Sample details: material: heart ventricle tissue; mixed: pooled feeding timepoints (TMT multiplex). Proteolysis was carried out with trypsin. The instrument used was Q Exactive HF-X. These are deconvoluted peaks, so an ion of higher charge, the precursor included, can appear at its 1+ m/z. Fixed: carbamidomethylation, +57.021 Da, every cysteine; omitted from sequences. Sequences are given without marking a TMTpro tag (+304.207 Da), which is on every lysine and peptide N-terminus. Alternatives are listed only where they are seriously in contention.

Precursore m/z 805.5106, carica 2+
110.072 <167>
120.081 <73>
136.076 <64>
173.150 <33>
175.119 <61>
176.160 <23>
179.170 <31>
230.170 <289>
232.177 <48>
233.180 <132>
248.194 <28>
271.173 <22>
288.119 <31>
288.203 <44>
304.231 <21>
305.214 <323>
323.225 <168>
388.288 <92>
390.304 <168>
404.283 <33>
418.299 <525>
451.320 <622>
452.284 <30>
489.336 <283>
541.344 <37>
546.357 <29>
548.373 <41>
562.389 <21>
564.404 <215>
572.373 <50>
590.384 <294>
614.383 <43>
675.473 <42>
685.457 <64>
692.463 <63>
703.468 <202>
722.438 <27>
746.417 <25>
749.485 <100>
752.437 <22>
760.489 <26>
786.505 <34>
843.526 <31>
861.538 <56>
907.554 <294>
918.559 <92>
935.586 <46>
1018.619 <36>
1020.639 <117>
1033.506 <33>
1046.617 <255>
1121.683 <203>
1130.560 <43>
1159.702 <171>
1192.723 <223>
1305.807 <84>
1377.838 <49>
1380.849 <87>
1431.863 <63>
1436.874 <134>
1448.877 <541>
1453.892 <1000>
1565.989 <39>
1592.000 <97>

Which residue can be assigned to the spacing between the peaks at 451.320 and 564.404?
Gap: 113.084 | Match: leucine or isoleucine (L/I) | Residue mass: 113.084

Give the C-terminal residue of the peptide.
K = lysine.

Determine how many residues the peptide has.
It has 10 residues.

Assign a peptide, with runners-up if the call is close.
* LATLTGGQIK - 99%

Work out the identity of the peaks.
451.320 [y1] | 564.404 [y2] | 692.463 [y3] | 749.485 [y4] | 907.554 [y6] | 1020.639 [y7] | 1121.683 [y8] | 1192.723 [y9] | 418.299 [b1] | 489.336 [b2] | 590.384 [b3] | 703.468 [b4] | 861.538 [b6] | 918.559 [b7] | 1046.617 [b8] | 1159.702 [b9] | 572.373 [b3-H2O] | 685.457 [b4-H2O] | 786.505 [b5-H2O] | 843.526 [b6-H2O] | 390.304 [a1] | 562.389 [a3] | 675.473 [a4] | 1018.619 [a8] | 305.214 [whole tag]